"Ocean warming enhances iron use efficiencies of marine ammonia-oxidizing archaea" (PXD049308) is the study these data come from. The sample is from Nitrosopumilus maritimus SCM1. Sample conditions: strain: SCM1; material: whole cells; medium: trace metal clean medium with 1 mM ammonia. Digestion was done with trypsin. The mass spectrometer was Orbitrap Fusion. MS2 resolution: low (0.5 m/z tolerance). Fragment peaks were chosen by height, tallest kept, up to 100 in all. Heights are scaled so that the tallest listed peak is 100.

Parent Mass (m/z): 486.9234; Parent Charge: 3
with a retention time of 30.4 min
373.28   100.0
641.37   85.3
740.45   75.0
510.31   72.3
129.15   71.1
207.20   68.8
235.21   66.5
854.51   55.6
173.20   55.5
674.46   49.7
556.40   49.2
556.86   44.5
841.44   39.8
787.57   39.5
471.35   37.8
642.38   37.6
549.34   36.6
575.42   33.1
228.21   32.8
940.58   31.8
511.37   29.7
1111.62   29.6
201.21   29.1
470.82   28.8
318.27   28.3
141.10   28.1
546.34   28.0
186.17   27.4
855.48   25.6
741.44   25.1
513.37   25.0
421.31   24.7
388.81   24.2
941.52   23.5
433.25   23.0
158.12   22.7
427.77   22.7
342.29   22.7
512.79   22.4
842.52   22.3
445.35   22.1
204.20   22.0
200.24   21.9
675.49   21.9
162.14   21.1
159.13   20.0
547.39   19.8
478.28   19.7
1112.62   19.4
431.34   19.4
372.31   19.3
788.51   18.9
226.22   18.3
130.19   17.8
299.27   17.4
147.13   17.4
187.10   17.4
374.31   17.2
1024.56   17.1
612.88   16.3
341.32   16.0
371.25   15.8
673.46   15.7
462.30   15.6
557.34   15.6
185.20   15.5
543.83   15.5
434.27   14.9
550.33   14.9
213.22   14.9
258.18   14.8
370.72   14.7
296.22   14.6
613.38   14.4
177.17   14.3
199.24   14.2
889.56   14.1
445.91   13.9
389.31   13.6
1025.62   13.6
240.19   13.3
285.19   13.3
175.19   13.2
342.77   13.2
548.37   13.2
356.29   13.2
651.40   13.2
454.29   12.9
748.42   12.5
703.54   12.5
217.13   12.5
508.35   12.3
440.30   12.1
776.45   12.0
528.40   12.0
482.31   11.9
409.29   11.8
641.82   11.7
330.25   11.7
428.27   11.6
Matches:
1. FSISGLNVMHPTR (99%)
Modified residues: none
Formula: C64H103N19O18S
Monoisotopic mass: 1457.7449 Da
Error: +2.4 ppm
Share of listed intensity explained: 37%
From protein: Phosphoglycerate mutase (Nmar_0181, A9A1V6)
Location: 190-202
Precursor neutral mass: 1457.748 Da
Order not shown by the fragments: F1-S2, G5-L6, P11-T12
Peak assignments:
ion	m/z
y_1-NH3	158.12
y_1	175.19
a_2	207.20
b_2-H2O	217.13
b_2	235.21
y_2-H2O	258.18
b_3-H2O	330.25
y_3-NH3	356.29
y_6²⁺	370.72
y_3	373.28
y_3 isotope	374.31
y_7²⁺	427.77
y_4	510.31
y_4 isotope	511.37
y_9²⁺	512.79
b_10²⁺	543.83
y_10²⁺	556.40
y_11²⁺	612.88
y_5	641.37
y_6	740.45
y_6 isotope	741.44
y_7	854.51
y_7 isotope	855.48
y_9	1024.56
y_9 isotope	1025.62
y_10	1111.62
y_10 isotope	1112.62